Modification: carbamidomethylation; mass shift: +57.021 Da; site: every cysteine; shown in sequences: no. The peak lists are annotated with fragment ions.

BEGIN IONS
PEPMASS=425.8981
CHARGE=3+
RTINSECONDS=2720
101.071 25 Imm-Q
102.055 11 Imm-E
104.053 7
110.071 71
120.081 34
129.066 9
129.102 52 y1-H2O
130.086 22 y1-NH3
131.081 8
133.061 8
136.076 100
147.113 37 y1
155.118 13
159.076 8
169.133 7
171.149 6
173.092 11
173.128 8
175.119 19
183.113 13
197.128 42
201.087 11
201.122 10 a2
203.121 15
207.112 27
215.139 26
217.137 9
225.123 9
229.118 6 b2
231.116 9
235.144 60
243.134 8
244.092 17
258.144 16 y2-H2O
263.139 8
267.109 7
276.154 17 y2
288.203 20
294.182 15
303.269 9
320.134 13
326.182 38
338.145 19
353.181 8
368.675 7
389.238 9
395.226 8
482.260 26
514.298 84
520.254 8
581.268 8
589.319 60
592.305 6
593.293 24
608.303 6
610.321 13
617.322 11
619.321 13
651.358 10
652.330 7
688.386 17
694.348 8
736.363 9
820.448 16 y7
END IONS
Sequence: LDQVSSEIKEK
How sure: strong
Mods: none
Molecular formula: C54H94N14O21
Precursor mass error: +0.5 ppm
Intensity explained: 17%
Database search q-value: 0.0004
Taxon: Homo sapiens
Neutral mass: 1274.672 Da

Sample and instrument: The analysed material came from Homo sapiens. Conditions of this sample: material: brain tissue; clinical group: control. Proteins were subjected to digestion with trypsin. Which instrument and fragmentation? Q Exactive HF and HCD.